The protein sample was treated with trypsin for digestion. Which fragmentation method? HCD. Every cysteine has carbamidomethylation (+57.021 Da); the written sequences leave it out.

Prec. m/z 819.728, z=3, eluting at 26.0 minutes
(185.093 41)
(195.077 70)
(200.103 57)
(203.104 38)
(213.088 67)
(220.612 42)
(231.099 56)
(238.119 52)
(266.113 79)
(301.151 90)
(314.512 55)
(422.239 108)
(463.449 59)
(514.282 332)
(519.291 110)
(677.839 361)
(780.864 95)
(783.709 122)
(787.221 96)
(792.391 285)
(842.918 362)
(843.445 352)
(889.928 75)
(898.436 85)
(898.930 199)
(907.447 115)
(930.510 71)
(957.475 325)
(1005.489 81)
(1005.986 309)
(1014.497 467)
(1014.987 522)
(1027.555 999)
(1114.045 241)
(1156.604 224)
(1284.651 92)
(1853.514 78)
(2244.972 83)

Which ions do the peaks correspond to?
{"y9": 1027.555, "y18 2+": 1014.497, "y15 2+": 842.918, "y9 2+": 514.282, "y17 2+": 957.475, "y18-NH3 2+": 1005.986, "y14 2+": 792.391, "y20 2+": 1114.045, "y10": 1156.604, "y4": 519.291, "y7 2+": 422.239, "y11": 1284.651, "TAQ internal": 301.151, "y16-NH3 2+": 898.436, "y18-H2O 2+": 1005.489, "y8": 930.510, "b2-H2O": 213.088, "AQ internal": 200.103, "b2": 231.099, "PS internal": 185.093, "a2": 203.104}

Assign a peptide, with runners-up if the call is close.
ETAQNTQTGNQQEPSPNLSREK (confidence 0.99)